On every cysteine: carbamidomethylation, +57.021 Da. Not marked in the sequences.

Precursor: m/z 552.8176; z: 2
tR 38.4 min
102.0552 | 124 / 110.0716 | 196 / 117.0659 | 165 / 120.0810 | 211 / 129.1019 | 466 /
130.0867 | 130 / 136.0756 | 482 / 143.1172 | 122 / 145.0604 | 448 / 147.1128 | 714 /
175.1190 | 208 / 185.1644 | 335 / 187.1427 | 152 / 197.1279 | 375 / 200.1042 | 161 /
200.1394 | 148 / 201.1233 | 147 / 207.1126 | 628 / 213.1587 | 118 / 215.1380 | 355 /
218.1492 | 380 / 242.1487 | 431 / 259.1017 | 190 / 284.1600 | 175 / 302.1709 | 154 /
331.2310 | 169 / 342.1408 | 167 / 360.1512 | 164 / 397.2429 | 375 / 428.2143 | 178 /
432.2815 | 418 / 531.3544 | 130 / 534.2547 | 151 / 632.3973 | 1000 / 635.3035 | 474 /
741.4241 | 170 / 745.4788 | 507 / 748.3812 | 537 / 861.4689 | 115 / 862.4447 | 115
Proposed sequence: SGNTITVTIAK (firm, 99%)
Modified residues: none | Molecular formula: C47H85N13O17 | Monoisotopic mass: 1103.6186 Da | Error: +1.8 ppm | Explained intensity: 56% | Observed mass: 1103.621 Da
Assignments: 117.0659 is a2; 129.1019 is y1-H2O; 130.0867 is y1-NH3; 145.0604 is b2; 147.1128 is y1; 187.1427 is internal-TI-CO; 197.1279 is internal-TI-H2O; 200.1394 is y2-H2O; 201.1233 is y2-NH3; 215.1380 is internal-TI; 218.1492 is y2; 259.1017 is b3; 284.1600 is internal-TVT-H2O; 302.1709 is internal-TVT; 331.2310 is y3; 342.1408 is b4-H2O; 360.1512 is b4; 432.2815 is y4; 531.3544 is y5; 632.3973 is y6; 745.4788 is y7

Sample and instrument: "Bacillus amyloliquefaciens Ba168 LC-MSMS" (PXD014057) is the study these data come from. The sample material stems from Bacillus amyloliquefaciens. Sample conditions: strain: Ba168 (CGMCC 6462); material: culture supernatant proteins; medium: inorganic nitrogen medium (glucose, ammonium sulfate); time: 72 h; extract: ammonium sulfate precipitate, tryptic digest. The protease used was trypsin. Data were collected on Q Exactive.